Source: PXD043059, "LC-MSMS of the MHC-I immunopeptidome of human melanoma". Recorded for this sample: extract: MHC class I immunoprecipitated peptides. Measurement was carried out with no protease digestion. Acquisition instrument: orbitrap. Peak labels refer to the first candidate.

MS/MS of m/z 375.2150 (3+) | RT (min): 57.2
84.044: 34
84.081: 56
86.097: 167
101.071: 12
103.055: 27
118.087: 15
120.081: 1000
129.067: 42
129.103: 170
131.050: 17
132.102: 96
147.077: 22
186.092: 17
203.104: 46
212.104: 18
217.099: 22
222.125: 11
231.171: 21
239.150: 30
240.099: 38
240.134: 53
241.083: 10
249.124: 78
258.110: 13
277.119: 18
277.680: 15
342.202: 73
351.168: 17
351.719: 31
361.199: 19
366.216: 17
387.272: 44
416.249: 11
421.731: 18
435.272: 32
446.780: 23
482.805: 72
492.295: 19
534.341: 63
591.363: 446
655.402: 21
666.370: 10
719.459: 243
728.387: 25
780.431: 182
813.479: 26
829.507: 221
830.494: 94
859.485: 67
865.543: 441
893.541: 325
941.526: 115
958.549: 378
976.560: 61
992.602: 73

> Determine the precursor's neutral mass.
The value is 1122.623 Da, the product of (m/z − 1.00728) and 3.

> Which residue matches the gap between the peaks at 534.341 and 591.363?
The residue matching the gap of 57.022 is glycine (G), residue mass 57.021.

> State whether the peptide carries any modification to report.
No, there is none to report.

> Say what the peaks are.
118.087 is y1 | 231.171 is y2 | 387.272 is y3 | 534.341 is y4 | 591.363 is y5 | 719.459 is y6 | 976.560 is y8 | 277.119 is b2 | 351.719 is y6-NH3²⁺ | 830.494 is y7-NH3 | 958.549 is y8-H2O | 249.124 is a2 | 240.099 is int. EQ-H2O | 258.110 is int. EQ | 361.199 is int. GFR | 84.044 is imm(E-H2O) | 84.081 is imm(K-NH3) | 86.097 is imm(L/I) | 101.071 is imm(Q) | 120.081 is imm(F)

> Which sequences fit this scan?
{"FEQKGFRLV": 0.99}

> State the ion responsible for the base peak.
What appears at m/z 120.081 is imm(F), namely the immonium ion of phenylalanine.

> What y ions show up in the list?
y1, y2, y3, y4, y5, y6 and y8.